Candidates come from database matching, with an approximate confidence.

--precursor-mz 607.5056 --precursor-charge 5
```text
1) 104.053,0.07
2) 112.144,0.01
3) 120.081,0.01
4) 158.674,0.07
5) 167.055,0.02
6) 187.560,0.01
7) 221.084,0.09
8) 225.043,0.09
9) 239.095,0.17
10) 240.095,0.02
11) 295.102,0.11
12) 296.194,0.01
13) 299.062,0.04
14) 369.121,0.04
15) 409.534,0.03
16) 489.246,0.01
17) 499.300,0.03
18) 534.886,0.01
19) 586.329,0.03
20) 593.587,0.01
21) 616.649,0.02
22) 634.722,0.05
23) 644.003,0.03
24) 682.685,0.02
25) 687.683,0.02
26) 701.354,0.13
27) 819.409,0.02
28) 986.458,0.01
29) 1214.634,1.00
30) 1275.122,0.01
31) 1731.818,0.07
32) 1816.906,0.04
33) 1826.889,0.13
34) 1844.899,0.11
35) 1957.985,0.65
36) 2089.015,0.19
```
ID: NGRDPGEARPDITHQSLLMLMDSPLNR 90%
Cleavages seen: 7 of 26
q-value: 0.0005
Protein's organism: Homo sapiens
Order taken from the database: N1-S16, L20-M21, P24-R27
Labelled peaks:
  104.053 Imm-M
  499.300 y4
  586.329 y5
  701.354 y6
  819.409 y14-NH3^2
  1731.818 b16
  1816.906 a17
  1826.889 b17-H2O
  1844.899 b17
  1957.985 b18
  2089.015 b19

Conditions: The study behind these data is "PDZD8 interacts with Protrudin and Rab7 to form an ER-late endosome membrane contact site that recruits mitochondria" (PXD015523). The sample analysed here came from Homo sapiens. Conditions of this sample: strain: HCT116; material: cells; treatment: DSP crosslinking; extract: immunoprecipitation, on-bead tryptic digest. Protease: trypsin. The mass spectrometer was Q Exactive Plus. Fragments with a clear isotope pattern were recalculated as singly charged ions.